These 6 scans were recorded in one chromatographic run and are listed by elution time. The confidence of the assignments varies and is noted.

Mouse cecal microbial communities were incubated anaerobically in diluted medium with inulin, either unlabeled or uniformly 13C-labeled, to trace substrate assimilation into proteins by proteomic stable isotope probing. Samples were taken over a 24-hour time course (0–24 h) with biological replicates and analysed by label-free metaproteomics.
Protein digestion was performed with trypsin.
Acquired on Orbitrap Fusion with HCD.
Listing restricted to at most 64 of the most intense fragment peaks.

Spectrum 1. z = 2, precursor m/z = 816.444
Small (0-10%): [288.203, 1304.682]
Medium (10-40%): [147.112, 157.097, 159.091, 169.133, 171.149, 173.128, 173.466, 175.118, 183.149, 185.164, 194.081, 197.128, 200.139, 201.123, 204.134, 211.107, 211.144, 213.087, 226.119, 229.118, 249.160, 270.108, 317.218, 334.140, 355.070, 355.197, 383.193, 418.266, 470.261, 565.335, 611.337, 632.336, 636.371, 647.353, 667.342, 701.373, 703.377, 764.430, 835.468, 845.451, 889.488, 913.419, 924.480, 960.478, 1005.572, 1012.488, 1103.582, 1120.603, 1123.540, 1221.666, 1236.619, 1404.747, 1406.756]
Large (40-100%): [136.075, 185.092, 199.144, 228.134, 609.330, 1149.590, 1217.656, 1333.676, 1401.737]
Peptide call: VVVPLYDNVSQELR at M+1 - 99%
Calculated mass: 1629.8726 Da
Matched peaks:
y1 175.118
y2 288.203
y5 632.336
y7 845.451
y8 960.478
y9 1123.540
y10 1236.619
y11 1333.676
y11^2 667.342
b2 199.144
a2 171.149
immonium Y 136.075

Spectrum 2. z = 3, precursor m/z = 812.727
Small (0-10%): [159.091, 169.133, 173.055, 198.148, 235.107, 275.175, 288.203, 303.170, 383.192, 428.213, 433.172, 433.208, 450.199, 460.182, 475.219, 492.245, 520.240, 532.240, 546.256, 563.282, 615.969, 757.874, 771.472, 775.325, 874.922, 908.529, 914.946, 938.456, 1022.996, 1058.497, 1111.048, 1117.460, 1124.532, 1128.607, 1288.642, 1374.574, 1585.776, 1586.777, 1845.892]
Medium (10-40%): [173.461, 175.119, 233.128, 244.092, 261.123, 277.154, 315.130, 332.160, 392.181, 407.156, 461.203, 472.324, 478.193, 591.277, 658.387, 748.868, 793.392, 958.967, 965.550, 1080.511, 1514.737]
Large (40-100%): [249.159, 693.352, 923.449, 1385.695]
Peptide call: no peptide assigned

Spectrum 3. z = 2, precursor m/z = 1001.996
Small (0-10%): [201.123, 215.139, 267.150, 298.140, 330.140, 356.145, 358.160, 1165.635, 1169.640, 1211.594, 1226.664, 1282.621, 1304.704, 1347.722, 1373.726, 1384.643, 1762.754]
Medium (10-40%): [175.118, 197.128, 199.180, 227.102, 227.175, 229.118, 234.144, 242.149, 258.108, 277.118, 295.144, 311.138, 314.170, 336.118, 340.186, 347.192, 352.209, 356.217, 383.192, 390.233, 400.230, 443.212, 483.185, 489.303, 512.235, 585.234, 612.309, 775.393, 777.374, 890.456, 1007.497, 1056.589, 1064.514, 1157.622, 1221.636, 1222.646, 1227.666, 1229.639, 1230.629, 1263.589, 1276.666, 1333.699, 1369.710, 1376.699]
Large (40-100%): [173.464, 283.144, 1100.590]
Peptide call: YFAGEEFTPEEVIVGVSK at M+2 - 90%
Calculated mass: 1999.9779 Da
Matched peaks:
y2 234.144
y4 390.233
y5 489.303
y10 1056.589
y12 1304.704
b2 311.138
a2 283.144

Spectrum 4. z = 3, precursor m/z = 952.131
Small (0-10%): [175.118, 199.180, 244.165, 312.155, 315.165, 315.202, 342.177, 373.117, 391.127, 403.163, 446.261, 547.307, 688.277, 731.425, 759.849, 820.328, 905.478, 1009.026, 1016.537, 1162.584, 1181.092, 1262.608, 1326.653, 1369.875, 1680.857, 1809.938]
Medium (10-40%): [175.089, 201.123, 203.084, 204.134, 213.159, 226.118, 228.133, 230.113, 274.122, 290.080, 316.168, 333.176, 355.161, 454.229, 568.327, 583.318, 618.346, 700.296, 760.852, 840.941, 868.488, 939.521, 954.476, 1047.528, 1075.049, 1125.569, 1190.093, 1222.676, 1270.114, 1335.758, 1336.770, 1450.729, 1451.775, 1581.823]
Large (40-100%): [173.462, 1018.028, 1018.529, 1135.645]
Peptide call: AMLC(cam)ETNPQEVMDLSPVAHLATIEGK - 99%
Calculated mass: 2853.3711 Da
Matched peaks:
y2 204.134
y3 333.176
y4 446.261
y5 547.307
y6 618.346
y7 731.425
y8 868.488
y9 939.521
y11 1135.645
y11^2 568.327
y12 1222.676
y13 1335.758
y15 1581.823
y17 1809.938
y17^2 905.478
y19^2 1018.028
y20^2 1075.049
y21^2 1125.569
y22^2 1190.093
y23^2 1270.114
y24^2 1326.653
b2 203.084
b3 316.168
b7 820.328
y3-18 315.165
y19-18^2 1009.026
y22-18^2 1181.092
b6-18 688.277
a2 175.089
int LS 201.123
int PQ 226.118
int LC(cam) 274.122
int C(cam)E 290.080
int PQE 355.161
int C(cam)ET-18 373.117
int C(cam)ET 391.127
int LC(cam)E 403.163
int PQEV 454.229
int PQEVMD 700.296
y19^2+i 1018.529
y13+i 1336.770

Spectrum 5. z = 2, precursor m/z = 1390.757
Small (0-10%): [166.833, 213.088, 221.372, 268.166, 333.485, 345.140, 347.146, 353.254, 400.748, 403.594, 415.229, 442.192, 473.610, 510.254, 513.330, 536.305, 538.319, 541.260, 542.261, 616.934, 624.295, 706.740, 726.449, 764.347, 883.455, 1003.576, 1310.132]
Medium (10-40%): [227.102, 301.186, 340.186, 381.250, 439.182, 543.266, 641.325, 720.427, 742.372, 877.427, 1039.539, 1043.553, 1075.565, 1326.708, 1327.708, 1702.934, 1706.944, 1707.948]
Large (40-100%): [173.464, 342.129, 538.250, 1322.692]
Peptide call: VVPDEPVPEIPGLIPSVPTVTPENPGK at M+3 - 90%
Calculated mass: 2776.4899 Da
Matched peaks:
y3 301.186
y4 415.229
y6 641.325
y7 742.372
y10 1039.539
y13 1322.692
y17 1702.934
b10 1075.565
y6-17 624.295
int IPG 268.166
int PEI 340.186
int PDE 342.129
int IPGL 381.250
int PDEP 439.182
int TPEN 442.192
int PVPEI 536.305
int PDEPV 538.250

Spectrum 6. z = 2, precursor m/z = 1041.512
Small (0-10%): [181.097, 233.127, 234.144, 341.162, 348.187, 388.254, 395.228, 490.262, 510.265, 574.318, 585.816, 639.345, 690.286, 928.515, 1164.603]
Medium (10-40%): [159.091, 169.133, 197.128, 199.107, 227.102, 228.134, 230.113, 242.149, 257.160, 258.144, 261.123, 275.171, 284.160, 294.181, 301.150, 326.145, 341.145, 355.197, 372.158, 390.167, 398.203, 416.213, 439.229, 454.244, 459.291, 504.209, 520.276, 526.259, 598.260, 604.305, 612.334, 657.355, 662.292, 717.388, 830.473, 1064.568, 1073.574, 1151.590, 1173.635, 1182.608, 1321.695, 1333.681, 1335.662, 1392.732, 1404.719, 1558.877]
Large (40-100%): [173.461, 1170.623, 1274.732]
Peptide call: YPAN(deam)WQGLSFETLDAIQK - 75%; or YPANWQ(deam)GLSFETLDAIQK - 15%
The site of the modification is ambiguous.
Matched peaks (best match):
y2 275.171
y3 388.254
y4 459.291
y5 574.318
y9 1064.568
y10 1151.590
y12 1321.695
b2 261.123
y2-18 257.160
y2-17 258.144
a2 233.127
immonium W 159.091